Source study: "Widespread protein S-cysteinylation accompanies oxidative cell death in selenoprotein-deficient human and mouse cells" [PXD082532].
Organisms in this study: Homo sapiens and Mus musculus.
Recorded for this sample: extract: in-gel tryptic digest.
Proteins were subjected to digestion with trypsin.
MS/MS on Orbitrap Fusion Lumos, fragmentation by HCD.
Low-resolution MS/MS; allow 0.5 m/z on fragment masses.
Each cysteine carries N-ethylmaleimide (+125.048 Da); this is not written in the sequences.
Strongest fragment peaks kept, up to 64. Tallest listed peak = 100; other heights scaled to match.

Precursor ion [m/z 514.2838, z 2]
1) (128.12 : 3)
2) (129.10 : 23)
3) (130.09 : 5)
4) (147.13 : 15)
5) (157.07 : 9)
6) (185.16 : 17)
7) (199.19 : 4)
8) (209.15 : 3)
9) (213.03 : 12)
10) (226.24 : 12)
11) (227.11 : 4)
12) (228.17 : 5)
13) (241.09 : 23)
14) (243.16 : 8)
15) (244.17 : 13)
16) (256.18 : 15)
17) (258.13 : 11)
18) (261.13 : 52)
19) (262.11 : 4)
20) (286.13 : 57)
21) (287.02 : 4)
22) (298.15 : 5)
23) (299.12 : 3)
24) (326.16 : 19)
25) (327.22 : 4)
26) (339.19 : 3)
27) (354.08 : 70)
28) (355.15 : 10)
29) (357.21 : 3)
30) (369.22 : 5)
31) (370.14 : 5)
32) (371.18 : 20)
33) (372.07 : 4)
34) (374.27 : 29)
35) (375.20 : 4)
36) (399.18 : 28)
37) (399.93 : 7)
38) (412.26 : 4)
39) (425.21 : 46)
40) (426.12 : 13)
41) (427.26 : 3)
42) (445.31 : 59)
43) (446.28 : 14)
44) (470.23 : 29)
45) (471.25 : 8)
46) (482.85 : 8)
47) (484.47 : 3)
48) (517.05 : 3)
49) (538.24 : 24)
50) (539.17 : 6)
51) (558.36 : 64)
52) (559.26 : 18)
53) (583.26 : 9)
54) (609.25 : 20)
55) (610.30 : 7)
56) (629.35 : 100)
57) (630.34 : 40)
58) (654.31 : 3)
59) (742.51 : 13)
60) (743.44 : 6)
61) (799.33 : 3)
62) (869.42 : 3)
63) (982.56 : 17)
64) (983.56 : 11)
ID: CGLALALNK
How sure: high, 99%
Mods: only the fixed ones
Molecular formula: C45H78N12O13S
Calculated mass: 1026.5532 Da
Mass error: -0.2 ppm
Share of listed intensity explained: 59%
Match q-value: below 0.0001
Observed mass: 1026.553 Da
Residues whose order the peaks leave open: C1-G2
Peak assignments: y1 (147.13); y2 (261.13); y3 (374.27); y4 (445.31); y5 (558.36); y6 (629.35); y7 (742.51); b2 (286.13); b3 (399.18); b4 (470.23); b5 (583.26); b6 (654.31); y1-H2O (129.10); y2-H2O (243.16); y2-NH3 (244.17); y3-NH3 (357.21); a2 (258.13); a3 (371.18); y3 iso1 (375.20); y4 iso1 (446.28); b4 iso1 (471.25); y5 iso1 (559.26); y6 iso1 (630.34); y7 iso1 (743.44)